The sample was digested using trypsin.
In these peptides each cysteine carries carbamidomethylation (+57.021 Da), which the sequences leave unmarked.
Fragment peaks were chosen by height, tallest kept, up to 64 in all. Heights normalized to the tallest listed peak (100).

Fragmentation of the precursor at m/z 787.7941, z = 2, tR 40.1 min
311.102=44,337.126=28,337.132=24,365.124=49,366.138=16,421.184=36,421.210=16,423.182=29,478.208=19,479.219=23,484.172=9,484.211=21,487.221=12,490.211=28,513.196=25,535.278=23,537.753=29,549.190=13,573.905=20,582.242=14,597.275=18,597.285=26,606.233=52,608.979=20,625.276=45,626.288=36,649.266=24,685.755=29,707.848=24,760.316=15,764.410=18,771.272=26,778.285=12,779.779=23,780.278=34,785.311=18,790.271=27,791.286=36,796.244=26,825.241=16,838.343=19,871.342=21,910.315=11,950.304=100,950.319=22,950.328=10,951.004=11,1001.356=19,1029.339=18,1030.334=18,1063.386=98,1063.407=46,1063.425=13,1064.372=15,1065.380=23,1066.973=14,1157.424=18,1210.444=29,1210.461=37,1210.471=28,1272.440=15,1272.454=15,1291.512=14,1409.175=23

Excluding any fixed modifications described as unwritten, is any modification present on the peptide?
Yes. What should be reported: phosphorylation on Y7.

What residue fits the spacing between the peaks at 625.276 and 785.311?
The separation is 160.035, consistent with cysteine (C) with carbamidomethylation at residue mass 160.031.

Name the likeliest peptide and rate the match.
GFCFLCY[+79.9663]EDQR
Probability: 99%

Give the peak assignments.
{"y5": 790.271, "y6": 950.304, "y7": 1063.386, "y8": 1210.461, "y9++": 685.755, "b3": 365.124, "b5": 625.276, "b6": 785.311, "a3": 337.132, "a5": 597.285}

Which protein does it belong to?
RNA-binding motif protein, X-linked 2 (RBMX2, Q9Y388), residues 78 to 88.

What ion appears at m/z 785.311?
The peak at m/z 785.311 belongs to b6, i.e. the first 6 residues (GFCFLC), charge 1+.

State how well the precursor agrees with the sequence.
The calculated value is m/z 787.7938, and the resulting error is +0.3 ppm.